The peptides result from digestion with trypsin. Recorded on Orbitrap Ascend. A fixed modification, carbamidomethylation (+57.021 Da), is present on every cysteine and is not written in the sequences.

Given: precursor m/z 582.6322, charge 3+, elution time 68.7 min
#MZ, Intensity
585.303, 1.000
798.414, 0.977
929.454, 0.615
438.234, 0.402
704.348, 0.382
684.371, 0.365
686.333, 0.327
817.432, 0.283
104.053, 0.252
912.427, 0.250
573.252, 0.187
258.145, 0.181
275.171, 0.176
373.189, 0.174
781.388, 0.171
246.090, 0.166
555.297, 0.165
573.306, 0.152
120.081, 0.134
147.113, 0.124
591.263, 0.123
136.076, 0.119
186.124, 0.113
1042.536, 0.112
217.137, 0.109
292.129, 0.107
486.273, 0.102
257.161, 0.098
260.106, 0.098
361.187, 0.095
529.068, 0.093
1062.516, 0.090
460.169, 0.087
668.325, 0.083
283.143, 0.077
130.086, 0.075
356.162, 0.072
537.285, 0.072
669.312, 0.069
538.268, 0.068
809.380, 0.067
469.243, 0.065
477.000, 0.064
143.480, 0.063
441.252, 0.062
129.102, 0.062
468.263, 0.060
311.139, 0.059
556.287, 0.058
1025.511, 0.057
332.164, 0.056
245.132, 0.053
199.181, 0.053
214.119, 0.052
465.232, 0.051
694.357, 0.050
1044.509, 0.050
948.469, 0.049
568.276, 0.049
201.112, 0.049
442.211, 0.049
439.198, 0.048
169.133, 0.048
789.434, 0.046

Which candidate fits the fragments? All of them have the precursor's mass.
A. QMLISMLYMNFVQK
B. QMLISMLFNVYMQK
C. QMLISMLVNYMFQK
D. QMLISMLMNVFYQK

D

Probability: 0.99
Fragment annotation: 147.113 -> y1; 275.171 -> y2; 438.234 -> y3; 585.303 -> y4; 684.371 -> y5; 798.414 -> y6; 929.454 -> y7; 465.232 -> y7++; 1042.536 -> y8; 260.106 -> b2; 373.189 -> b3; 486.273 -> b4; 573.306 -> b5; 704.348 -> b6; 817.432 -> b7; 948.469 -> b8; 1062.516 -> b9; 129.102 -> y1-H2O; 130.086 -> y1-NH3; 257.161 -> y2-H2O; 258.145 -> y2-NH3; 568.276 -> y4-NH3; 781.388 -> y6-NH3; 912.427 -> y7-NH3; 1025.511 -> y8-NH3; 356.162 -> b3-NH3; 468.263 -> b4-H2O; 469.243 -> b4-NH3; 555.297 -> b5-H2O; 686.333 -> b6-H2O; 1044.509 -> b9-H2O; 789.434 -> a7; 186.124 -> NV-CO internal; 214.119 -> NV internal; 217.137 -> ML-CO internal; 245.132 -> ML internal; 246.090 -> MN internal; 283.143 -> FY-CO internal; 292.129 -> YQ internal; 311.139 -> FY internal; 332.164 -> ISM internal; 361.187 -> NVF internal; 439.198 -> FYQ internal; 538.268 -> VFYQ internal; 104.053 -> imm M; 120.081 -> imm F; 136.076 -> imm Y